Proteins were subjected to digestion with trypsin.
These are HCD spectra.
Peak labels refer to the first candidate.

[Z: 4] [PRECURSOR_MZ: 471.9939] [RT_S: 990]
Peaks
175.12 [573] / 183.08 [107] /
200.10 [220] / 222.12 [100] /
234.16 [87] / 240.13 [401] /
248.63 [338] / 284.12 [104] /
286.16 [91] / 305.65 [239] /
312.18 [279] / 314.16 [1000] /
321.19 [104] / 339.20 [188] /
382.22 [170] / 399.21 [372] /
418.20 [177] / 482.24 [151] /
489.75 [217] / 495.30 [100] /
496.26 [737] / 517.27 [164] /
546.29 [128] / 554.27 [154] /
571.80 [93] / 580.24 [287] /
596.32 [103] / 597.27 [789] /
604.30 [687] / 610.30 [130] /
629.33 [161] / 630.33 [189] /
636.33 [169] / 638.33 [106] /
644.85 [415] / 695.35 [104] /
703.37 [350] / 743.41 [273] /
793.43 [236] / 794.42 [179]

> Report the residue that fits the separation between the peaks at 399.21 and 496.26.
Gap of 97.05 observed, consistent with residue mass 97.05 for proline (P).

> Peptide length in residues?
The peptide has 16 residues.

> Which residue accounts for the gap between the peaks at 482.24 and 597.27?
gap=115.03; residue=aspartate (D); residue mass=115.03

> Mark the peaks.
175.12 y1+, 312.18 y2+, 399.21 y3+, 496.26 y4+, 248.63 y4++, 596.32 y10++, 644.85 y11++, 314.16 b2+, 482.24 b4+, 597.27 b5+, 489.75 b8++, 546.29 b9++, 638.33 b11++, 695.35 b12++, 636.33 y11-NH3++, 580.24 b5-NH3+, 629.33 b11-H2O++, 286.16 a2+, 284.12 PAD internal, 382.22 PQR internal, 495.30 PQRI internal

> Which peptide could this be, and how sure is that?
1. [+43.0058]-RNPADPQRIPSNPSHR: 99%